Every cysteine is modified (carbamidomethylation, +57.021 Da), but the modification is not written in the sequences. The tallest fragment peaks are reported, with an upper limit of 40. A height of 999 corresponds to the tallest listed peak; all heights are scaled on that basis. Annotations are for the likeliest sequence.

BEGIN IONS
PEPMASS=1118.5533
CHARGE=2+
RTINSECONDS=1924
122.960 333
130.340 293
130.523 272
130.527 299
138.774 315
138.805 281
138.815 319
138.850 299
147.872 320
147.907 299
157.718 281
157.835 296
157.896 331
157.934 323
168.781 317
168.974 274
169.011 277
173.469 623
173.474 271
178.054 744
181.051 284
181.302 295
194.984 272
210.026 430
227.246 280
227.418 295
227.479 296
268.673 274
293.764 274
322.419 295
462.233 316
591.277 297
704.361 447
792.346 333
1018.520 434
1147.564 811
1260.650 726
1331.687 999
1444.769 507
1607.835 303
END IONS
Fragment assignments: 462.23 y4, 591.28 y5 +E, 704.36 y6 +L, 1018.52 y9 +NTV, 1147.56 y10 +E, 1260.65 y11 +L, 1331.69 y12 +A, 1444.77 y13 +L, 1607.84 y14 +Y, 792.35 b6
Proposed peptides: {"ELEEQYLALENTVLETGER": "99%"}
PTMs: none
Theoretical neutral mass: 2235.0907 Da
Precursor mass error: +0.6 ppm
Bond coverage: 9 of 18
Taxon: Kuenenia stuttgartiensis
Neutral mass: 2235.092 Da
Order not fixed by the main ion series: E1-Q5, N11-V13, T16-R19

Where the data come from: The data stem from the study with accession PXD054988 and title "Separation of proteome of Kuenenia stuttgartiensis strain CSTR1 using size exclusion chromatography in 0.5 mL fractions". The sample analysed here came from Candidatus Kuenenia stuttgartensis. Conditions of this sample: run type: fraction series; strain: CSTR1; material: cell extract; extract: size exclusion fraction F4 (0.5 mL); fraction: F4. Protease used: trypsin. Acquisition: HCD on Orbitrap Fusion.